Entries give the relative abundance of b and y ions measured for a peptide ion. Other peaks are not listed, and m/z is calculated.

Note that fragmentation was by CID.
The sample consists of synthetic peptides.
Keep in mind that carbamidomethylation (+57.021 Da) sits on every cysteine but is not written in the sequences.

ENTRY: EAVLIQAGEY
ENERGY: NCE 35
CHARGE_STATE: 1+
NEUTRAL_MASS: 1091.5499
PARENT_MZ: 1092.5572
(311.124, 1) <y2+>, (368.145, 3) <y3+>, (413.239, 6) <b4+>, (439.182, 4) <y4+>, (526.324, 11) <b5+>, (567.241, 40) <y5+>, (654.382, 24) <b6+>, (680.325, 17) <y6+>, (725.419, 39) <b7+>, (782.441, 17) <b8+>
(793.409, 13) <y7+>, (892.477, 6) <y8+>, (911.483, 100) <b9+>, (963.515, 1) <y9+>

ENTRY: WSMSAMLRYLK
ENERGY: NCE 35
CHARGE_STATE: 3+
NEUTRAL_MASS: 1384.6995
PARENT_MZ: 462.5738
(147.113, 2) <y1+>, (212.134, 1) <y3++>, (260.197, 1) <y2+>, (274.119, 15) <b2+>, (290.184, 1) <y4++>, (346.726, 2) <y5++>, (405.159, 2) <b3+>, (412.247, 10) <y6++>, (423.260, 3) <y3+>, (447.765, 62) <y7++>
(482.231, 32) <b8++>, (491.281, 67) <y8++>, (556.801, 100) <y9++>, (563.762, 2) <b9++>, (579.361, 1) <y4+>, (600.317, 85) <y10++>, (620.304, 43) <b10++>, (692.445, 2) <y5+>, (694.269, 1) <b6+>, (807.353, 1) <b7+>
(823.486, 1) <y6+>, (894.523, 1) <y7+>, (963.454, 1) <b8+>, (981.555, 1) <y8+>, (1112.595, 1) <y9+>, (1126.517, 1) <b9+>

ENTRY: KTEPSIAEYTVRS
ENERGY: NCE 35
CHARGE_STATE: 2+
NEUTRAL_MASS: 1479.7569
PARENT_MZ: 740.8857
(230.150, 2) <b2+>, (262.151, 2) <y2+>, (359.193, 8) <b3+>, (361.219, 2) <y3+>, (364.203, 1) <b7++>, (413.209, 1) <y7++>, (456.245, 1) <b4+>, (462.267, 7) <y4+>, (469.751, 1) <y8++>, (510.256, 2) <b9++>
(513.267, 1) <y9++>, (543.277, 1) <b5+>, (560.780, 1) <b10++>, (561.793, 15) <y10++>, (610.314, 1) <b11++>, (625.330, 20) <y5+>, (626.314, 5) <y11++>, (656.361, 7) <b6+>, (676.838, 2) <y12++>, (688.364, 23) <b12++>
(727.398, 3) <b7+>, (754.373, 12) <y6+>, (825.410, 35) <y7+>, (856.441, 5) <b8+>, (938.494, 7) <y8+>, (1019.504, 2) <b9+>, (1025.526, 7) <y9+>, (1120.552, 2) <b10+>, (1122.579, 100) <y10+>, (1219.620, 2) <b11+>
(1251.622, 19) <y11+>, (1352.669, 27) <y12+>, (1375.722, 1) <b12+>

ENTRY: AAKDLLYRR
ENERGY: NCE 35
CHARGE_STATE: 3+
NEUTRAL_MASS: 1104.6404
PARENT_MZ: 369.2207
(136.092, 1) <b3++>, (143.081, 7) <b2+>, (166.114, 1) <y2++>, (175.119, 9) <y1+>, (247.645, 1) <y3++>, (250.147, 1) <b5++>, (271.176, 2) <b3+>, (304.187, 2) <y4++>, (331.220, 2) <y2+>, (360.729, 67) <y5++>
(386.203, 17) <b4+>, (388.221, 1) <b7++>, (418.243, 44) <y6++>, (466.272, 4) <b8++>, (482.290, 100) <y7++>, (494.283, 1) <y3+>, (499.287, 2) <b5+>, (517.809, 52) <y8++>, (607.367, 1) <y4+>, (612.372, 1) <b6+>
(720.452, 1) <y5+>, (775.435, 1) <b7+>, (835.478, 1) <y6+>

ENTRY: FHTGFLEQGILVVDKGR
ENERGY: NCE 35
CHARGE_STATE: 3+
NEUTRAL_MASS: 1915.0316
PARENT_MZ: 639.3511
(180.621, 1) <y3++>, (193.595, 1) <b3++>, (222.106, 1) <b4++>, (232.140, 1) <y2+>, (238.135, 1) <y4++>, (285.135, 27) <b2+>, (287.669, 2) <y5++>, (295.640, 1) <b5++>, (337.203, 3) <y6++>, (352.182, 1) <b6++>
(360.235, 12) <y3+>, (386.182, 4) <b3+>, (393.745, 7) <y7++>, (443.204, 1) <b4+>, (450.287, 1) <y8++>, (475.262, 6) <y4+>, (478.798, 3) <y9++>, (480.732, 1) <b8++>, (509.243, 6) <b9++>, (542.827, 7) <y10++>
(565.785, 3) <b10++>, (574.331, 14) <y5+>, (590.272, 17) <b5+>, (607.349, 9) <y11++>, (622.327, 16) <b11++>, (663.891, 7) <y12++>, (671.861, 1) <b12++>, (673.399, 12) <y6+>, (703.356, 3) <b6+>, (721.396, 3) <b13++>
(737.425, 8) <y13++>, (765.936, 54) <y14++>, (778.909, 6) <b14++>, (786.483, 16) <y7+>, (816.459, 100) <y15++>, (832.399, 3) <b7+>, (871.467, 5) <b16++>, (884.989, 7) <y16++>, (899.567, 2) <y8+>, (956.589, 3) <y9+>
(960.457, 2) <b8+>, (1017.479, 14) <b9+>, (1084.647, 1) <y10+>, (1130.563, 2) <b10+>, (1213.690, 1) <y11+>, (1243.647, 1) <b11+>, (1326.774, 1) <y12+>, (1441.784, 1) <b13+>, (1556.811, 1) <b14+>

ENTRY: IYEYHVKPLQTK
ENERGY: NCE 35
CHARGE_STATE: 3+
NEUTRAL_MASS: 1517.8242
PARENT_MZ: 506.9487
(147.113, 1) <y1+>, (245.155, 1) <y4++>, (248.160, 1) <y2+>, (277.155, 6) <b2+>, (293.682, 1) <y5++>, (353.663, 1) <b5++>, (357.729, 1) <y6++>, (376.219, 1) <y3+>, (406.197, 1) <b3+>, (407.263, 2) <y7++>
(467.245, 2) <b7++>, (475.793, 3) <y8++>, (489.303, 3) <y4+>, (515.771, 1) <b8++>, (557.324, 12) <y9++>, (569.261, 1) <b4+>, (572.313, 1) <b9++>, (586.356, 5) <y5+>, (621.846, 100) <y10++>, (636.343, 1) <b10++>
(686.867, 1) <b11++>, (703.377, 76) <y11++>, (706.320, 1) <b5+>, (714.451, 1) <y6+>, (805.388, 1) <b6+>, (813.519, 1) <y7+>, (933.483, 1) <b7+>, (950.578, 1) <y8+>, (1030.536, 1) <b8+>, (1113.641, 1) <y9+>

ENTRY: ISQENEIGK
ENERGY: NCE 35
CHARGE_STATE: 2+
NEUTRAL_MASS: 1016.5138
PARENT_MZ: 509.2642
(147.113, 1) <y1+>, (201.123, 24) <b2+>, (204.134, 38) <y2+>, (280.656, 1) <y5++>, (317.218, 24) <y3+>, (329.182, 3) <b3+>, (345.177, 2) <y6++>, (409.206, 100) <y7++>, (446.261, 9) <y4+>, (452.722, 48) <y8++>
(458.225, 12) <b4+>, (560.304, 34) <y5+>, (572.267, 3) <b5+>, (689.346, 75) <y6+>, (701.310, 9) <b6+>, (814.394, 23) <b7+>, (817.405, 99) <y7+>, (871.416, 3) <b8+>, (904.437, 77) <y8+>

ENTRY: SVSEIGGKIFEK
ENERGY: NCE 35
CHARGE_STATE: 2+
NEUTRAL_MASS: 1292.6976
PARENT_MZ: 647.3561
(187.108, 2) <b2+>, (274.140, 3) <b3+>, (276.155, 3) <y2+>, (361.216, 1) <y6++>, (389.727, 1) <y7++>, (403.182, 11) <b4+>, (423.224, 10) <y3+>, (446.269, 12) <y8++>, (509.782, 1) <b10++>, (510.790, 5) <y9++>
(516.266, 3) <b5+>, (536.308, 8) <y4+>, (554.306, 100) <y10++>, (573.288, 1) <b6+>, (574.303, 1) <b11++>, (603.840, 4) <y11++>, (630.309, 4) <b7+>, (664.403, 2) <y5+>, (721.424, 13) <y6+>, (758.404, 4) <b8+>
(778.446, 79) <y7+>, (871.488, 10) <b9+>, (891.530, 29) <y8+>, (1018.557, 7) <b10+>, (1020.572, 6) <y9+>, (1107.604, 24) <y10+>, (1147.599, 11) <b11+>

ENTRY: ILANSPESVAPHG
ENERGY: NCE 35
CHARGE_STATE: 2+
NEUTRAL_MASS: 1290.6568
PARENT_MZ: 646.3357
(213.098, 15) <y2+>, (227.175, 15) <b2+>, (284.148, 1) <y6++>, (298.213, 8) <b3+>, (310.151, 13) <y3+>, (348.669, 1) <y7++>, (381.188, 40) <y4+>, (397.196, 5) <y8++>, (412.255, 8) <b4+>, (440.712, 4) <y9++>
(480.257, 5) <y5+>, (497.733, 2) <y10++>, (499.287, 16) <b5+>, (533.252, 20) <y11++>, (567.289, 9) <y6+>, (589.794, 17) <y12++>, (596.340, 1) <b6+>, (608.820, 4) <b12++>, (696.331, 3) <y7+>, (725.383, 4) <b7+>
(793.384, 100) <y8+>, (812.415, 2) <b8+>, (880.416, 32) <y9+>, (911.483, 31) <b9+>, (982.520, 10) <b10+>, (994.459, 30) <y10+>, (1065.496, 57) <y11+>, (1079.573, 1) <b11+>, (1178.580, 1) <y12+>

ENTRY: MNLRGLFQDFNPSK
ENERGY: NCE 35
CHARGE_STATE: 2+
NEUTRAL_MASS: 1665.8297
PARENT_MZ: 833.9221
(234.145, 1) <y2+>, (246.091, 1) <b2+>, (331.198, 38) <y3+>, (359.175, 2) <b3+>, (416.729, 1) <b7++>, (418.201, 1) <y7++>, (445.241, 7) <y4+>, (480.758, 1) <b8++>, (491.735, 1) <y8++>, (515.276, 9) <b4+>
(538.271, 3) <b9++>, (548.277, 1) <y9++>, (572.297, 3) <b5+>, (592.309, 51) <y5+>, (611.805, 1) <b10++>, (654.838, 2) <y11++>, (668.827, 5) <b11++>, (685.381, 13) <b6+>, (707.336, 9) <y6+>, (711.380, 6) <y12++>
(717.353, 4) <b12++>, (760.869, 4) <b13++>, (768.402, 3) <y13++>, (960.508, 19) <b8+>, (982.463, 9) <y8+>, (1075.535, 100) <b9+>, (1095.547, 2) <y9+>, (1152.568, 11) <y10+>, (1222.604, 25) <b10+>, (1308.670, 6) <y11+>
(1336.647, 87) <b11+>, (1421.754, 1) <y12+>, (1433.699, 1) <b12+>, (1520.731, 6) <b13+>, (1535.797, 1) <y13+>

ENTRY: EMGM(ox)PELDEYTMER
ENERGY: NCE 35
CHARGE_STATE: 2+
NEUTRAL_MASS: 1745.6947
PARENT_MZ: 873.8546
(261.090, 1) <b2+>, (304.162, 3) <y2+>, (318.112, 1) <b3+>, (435.202, 5) <y3+>, (465.147, 8) <b4+>, (472.195, 1) <y7++>, (528.737, 1) <y8++>, (536.250, 12) <y4+>, (562.200, 1) <b5+>, (593.258, 1) <y9++>
(641.785, 26) <y10++>, (691.243, 2) <b6+>, (699.313, 9) <y5+>, (715.302, 5) <y11++>, (743.813, 10) <y12++>, (804.327, 3) <b7+>, (809.333, 2) <y13++>, (828.356, 10) <y6+>, (919.354, 2) <b8+>, (943.383, 26) <y7+>
(1048.396, 2) <b9+>, (1056.467, 14) <y8+>, (1185.509, 3) <y9+>, (1211.459, 2) <b10+>, (1282.562, 100) <y10+>, (1312.507, 1) <b11+>, (1429.597, 1) <y11+>, (1443.548, 1) <b12+>, (1486.619, 2) <y12+>, (1572.590, 1) <b13+>

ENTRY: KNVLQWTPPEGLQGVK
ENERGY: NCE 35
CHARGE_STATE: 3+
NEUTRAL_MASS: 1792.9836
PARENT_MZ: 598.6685
(216.134, 1) <y4++>, (243.145, 1) <b2+>, (246.181, 1) <y2+>, (292.182, 1) <b5++>, (303.203, 1) <y3+>, (342.214, 1) <b3+>, (385.221, 1) <b6++>, (414.235, 3) <y8++>, (431.261, 1) <y4+>, (435.745, 18) <b7++>
(455.298, 2) <b4+>, (462.761, 100) <y9++>, (484.272, 3) <b8++>, (513.285, 6) <y10++>, (532.798, 1) <b9++>, (544.345, 1) <y5+>, (583.356, 4) <b5+>, (597.319, 1) <b10++>, (601.367, 1) <y6+>, (606.325, 1) <y11++>
(625.830, 1) <b11++>, (670.354, 1) <y12++>, (682.372, 1) <b12++>, (726.896, 1) <y13++>, (730.409, 1) <y7+>, (769.436, 4) <b6+>, (774.912, 1) <b14++>, (776.430, 1) <y14++>, (824.446, 6) <b15++>, (827.462, 8) <y8+>
(833.452, 1) <y15++>, (870.483, 32) <b7+>, (924.515, 31) <y9+>, (967.536, 1) <b8+>, (1025.563, 1) <y10+>, (1064.589, 1) <b9+>, (1193.631, 1) <b10+>, (1211.642, 1) <y11+>

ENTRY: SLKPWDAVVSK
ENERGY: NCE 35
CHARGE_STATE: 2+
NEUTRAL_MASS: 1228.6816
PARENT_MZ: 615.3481
(201.123, 2) <b2+>, (234.145, 3) <y2+>, (252.163, 1) <y5++>, (329.218, 2) <b3+>, (333.213, 3) <y3+>, (426.271, 1) <b4+>, (432.282, 1) <y4+>, (449.245, 1) <b8++>, (451.243, 2) <y8++>, (498.779, 1) <b9++>
(503.319, 9) <y5+>, (515.290, 40) <y9++>, (727.377, 8) <b6+>, (798.414, 2) <b7+>, (804.425, 2) <y7+>, (897.483, 3) <b8+>, (901.478, 100) <y8+>, (996.551, 7) <b9+>, (1029.573, 4) <y9+>, (1083.583, 3) <b10+>

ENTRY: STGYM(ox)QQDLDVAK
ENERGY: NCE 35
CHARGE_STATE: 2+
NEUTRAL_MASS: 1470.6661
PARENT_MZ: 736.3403
(218.150, 11) <y2+>, (246.108, 1) <b3+>, (317.218, 17) <y3+>, (409.172, 8) <b4+>, (432.245, 38) <y4+>, (532.258, 23) <y9++>, (545.329, 27) <y5+>, (556.207, 10) <b5+>, (613.790, 35) <y10++>, (642.300, 100) <y11++>
(660.356, 45) <y6+>, (684.266, 9) <b6+>, (692.824, 10) <y12++>, (788.415, 30) <y7+>, (812.324, 8) <b7+>, (916.473, 57) <y8+>, (927.351, 14) <b8+>, (1040.435, 11) <b9+>, (1063.509, 63) <y9+>, (1155.462, 24) <b10+>
(1226.572, 5) <y10+>, (1254.531, 22) <b11+>, (1283.594, 16) <y11+>, (1325.568, 14) <b12+>